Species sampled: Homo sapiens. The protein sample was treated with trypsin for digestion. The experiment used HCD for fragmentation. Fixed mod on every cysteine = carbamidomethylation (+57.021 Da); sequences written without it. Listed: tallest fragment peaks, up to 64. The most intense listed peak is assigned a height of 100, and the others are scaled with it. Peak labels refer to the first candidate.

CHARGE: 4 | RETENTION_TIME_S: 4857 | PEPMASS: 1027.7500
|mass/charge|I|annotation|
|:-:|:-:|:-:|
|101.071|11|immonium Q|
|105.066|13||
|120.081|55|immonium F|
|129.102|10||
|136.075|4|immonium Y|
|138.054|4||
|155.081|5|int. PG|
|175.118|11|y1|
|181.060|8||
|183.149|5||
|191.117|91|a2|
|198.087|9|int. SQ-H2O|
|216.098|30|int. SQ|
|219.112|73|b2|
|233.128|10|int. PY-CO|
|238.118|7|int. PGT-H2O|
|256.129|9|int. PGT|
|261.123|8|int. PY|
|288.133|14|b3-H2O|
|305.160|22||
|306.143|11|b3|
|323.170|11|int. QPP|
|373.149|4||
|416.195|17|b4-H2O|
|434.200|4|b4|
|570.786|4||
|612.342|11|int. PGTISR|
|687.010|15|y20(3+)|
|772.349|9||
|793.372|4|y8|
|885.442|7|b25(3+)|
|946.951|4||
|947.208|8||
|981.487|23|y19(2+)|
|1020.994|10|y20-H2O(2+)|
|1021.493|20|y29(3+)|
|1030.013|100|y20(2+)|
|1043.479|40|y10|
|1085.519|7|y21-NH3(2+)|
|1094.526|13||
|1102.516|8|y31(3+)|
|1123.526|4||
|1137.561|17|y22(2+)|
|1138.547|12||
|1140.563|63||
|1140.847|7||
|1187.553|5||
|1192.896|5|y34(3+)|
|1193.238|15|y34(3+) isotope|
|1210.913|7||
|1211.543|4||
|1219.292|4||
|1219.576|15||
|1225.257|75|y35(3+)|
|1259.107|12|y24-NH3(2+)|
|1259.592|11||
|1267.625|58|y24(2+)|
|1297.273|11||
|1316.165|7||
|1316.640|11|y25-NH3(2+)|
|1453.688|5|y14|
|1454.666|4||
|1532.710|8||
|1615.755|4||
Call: AFSQPGTISRPTSQDPYSQPPGTPRPVVDSYSQSSGTAR picked at isotope +1
Probability correct: 85%
Next best: something unlisted (15%)
Molecular formula: C176H272N52O62 | Calculated mass: 4105.9730 Da | Matched intensity: 75% | Source protein: Histone-lysine N-methyltransferase 2C (KMT2C, Q8NEZ4) | Position in protein: 2115-2153 | Protein's organism: Homo sapiens | Order taken from the database: A1-F2, G6-I8, S9-R10, P11-D15, P16-Y17, S18-Q19, P21-R25, P26-D29, S30-Y31, S32-A38